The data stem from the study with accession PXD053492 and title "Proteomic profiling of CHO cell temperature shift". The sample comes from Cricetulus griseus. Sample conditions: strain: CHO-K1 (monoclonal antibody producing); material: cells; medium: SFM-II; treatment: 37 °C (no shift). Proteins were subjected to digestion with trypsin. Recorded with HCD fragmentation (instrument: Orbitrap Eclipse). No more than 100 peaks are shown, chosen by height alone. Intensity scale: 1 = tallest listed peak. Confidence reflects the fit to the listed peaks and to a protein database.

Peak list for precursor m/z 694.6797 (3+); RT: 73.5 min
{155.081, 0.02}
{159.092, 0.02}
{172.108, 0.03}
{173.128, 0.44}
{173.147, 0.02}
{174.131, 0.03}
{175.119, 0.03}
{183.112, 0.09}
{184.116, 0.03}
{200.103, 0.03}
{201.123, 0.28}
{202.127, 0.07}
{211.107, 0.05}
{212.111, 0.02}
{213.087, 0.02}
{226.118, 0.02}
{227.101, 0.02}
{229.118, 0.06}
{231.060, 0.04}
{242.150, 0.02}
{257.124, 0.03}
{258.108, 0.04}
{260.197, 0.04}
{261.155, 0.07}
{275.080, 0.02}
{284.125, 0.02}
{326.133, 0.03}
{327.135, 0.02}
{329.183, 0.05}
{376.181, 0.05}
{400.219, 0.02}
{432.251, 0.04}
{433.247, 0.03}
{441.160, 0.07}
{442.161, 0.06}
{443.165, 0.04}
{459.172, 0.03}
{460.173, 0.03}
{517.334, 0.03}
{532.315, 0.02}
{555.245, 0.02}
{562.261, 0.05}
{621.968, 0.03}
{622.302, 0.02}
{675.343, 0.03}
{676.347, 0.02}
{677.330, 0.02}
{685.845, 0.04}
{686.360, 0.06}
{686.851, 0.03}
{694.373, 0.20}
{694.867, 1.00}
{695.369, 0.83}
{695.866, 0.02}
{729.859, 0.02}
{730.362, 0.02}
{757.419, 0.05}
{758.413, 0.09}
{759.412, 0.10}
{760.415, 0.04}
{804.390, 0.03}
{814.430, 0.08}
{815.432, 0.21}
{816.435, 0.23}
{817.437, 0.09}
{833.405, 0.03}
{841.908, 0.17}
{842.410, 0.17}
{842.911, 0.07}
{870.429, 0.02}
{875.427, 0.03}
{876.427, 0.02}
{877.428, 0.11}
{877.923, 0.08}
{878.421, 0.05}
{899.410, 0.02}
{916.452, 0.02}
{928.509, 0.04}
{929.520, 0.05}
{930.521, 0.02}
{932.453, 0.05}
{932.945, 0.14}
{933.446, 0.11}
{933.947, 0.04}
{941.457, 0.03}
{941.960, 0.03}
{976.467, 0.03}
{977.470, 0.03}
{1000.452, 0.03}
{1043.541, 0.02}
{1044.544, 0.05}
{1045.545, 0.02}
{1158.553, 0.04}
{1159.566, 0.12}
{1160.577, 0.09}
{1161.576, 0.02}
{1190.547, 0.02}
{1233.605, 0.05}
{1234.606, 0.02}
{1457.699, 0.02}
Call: SIQAPQSHGSLTAELWDNK
Confidence in the match: 0.99
Modifications: none
Matched intensity: 40%
Bond coverage: 13 of 18
Taxon: Cricetulus griseus
Precursor neutral mass: 2081.017 Da
Order not fixed by the main ion series: S1-I2, P5-Q6, G9-L11, N18-K19
Marked peaks: a2 173.128, b2 201.123, y15^2 841.908, y15^2 M+1 842.410, y17-NH3^2 932.945, y10-NH3 1159.566, y17-NH3^2 M+1 933.446, y16^2 877.428, b2-H2O 183.112, y10-NH3 M+1 1160.577, y16^2 M+1 877.923, b2 M+1 202.127, y2 261.155, y15^2 M+2 842.911, y4 562.261, b3 329.183, y16^2 M+2 878.421, y11 1233.605, y3 376.181, y17-H2O^2 932.453, y17-NH3^2 M+2 933.947, y12^2 685.845, internal QA 200.103, y17^2 941.457, y5 675.343, y7 875.427, y17^2 M+1 941.960, y6 804.390, y15-NH3^2 833.405, y8 976.467, internal QA-CO 172.108, a2 M+1 174.131, y8 M+1 977.470, b2-H2O M+1 184.116, y7 M+1 876.427, y12-NH3^2 677.330, internal PQ 226.118, immonium W 159.092, y10-NH3 M+2 1161.576, b4 400.219, y11 M+1 1234.606, y5 M+1 676.347, y13 1457.699, internal IQ 242.150